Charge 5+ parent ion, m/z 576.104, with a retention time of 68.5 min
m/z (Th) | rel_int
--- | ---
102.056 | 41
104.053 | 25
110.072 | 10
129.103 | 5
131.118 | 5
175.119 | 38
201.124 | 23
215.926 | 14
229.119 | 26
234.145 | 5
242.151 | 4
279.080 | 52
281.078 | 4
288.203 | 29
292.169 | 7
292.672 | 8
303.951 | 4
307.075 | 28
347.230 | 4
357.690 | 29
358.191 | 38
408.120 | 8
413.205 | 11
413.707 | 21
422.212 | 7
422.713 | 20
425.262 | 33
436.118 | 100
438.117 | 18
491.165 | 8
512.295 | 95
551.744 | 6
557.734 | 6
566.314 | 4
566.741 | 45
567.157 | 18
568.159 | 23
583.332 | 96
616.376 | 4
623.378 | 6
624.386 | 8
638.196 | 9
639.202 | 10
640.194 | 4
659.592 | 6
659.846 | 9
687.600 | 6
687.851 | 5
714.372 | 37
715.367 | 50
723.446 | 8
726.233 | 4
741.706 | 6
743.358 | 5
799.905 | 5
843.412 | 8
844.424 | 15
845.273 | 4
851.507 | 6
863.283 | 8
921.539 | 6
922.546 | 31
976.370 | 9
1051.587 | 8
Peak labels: imm(H) at 110.07 | y1 at 175.12 | b2 at 242.15 | y5 at 616.38 | y19^3 at 741.71 | y13^2 at 743.36 | y14^2 at 799.91
Putative IDs:
- LQGLNKPVYHQLSDC[Carbamidomethyl]GDHVVIINTR [90%]
PTMs: carbamidomethylation on C15
Backbone bonds with an ion: 6 of 24
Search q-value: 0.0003
Precursor neutral mass: 2875.484 Da

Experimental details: Taxon: Mus musculus. Sample details: genotype: wild type; health: healthy. Digest: trypsin. The instrument in this experiment was Q Exactive HF-X; ions were fragmented by HCD.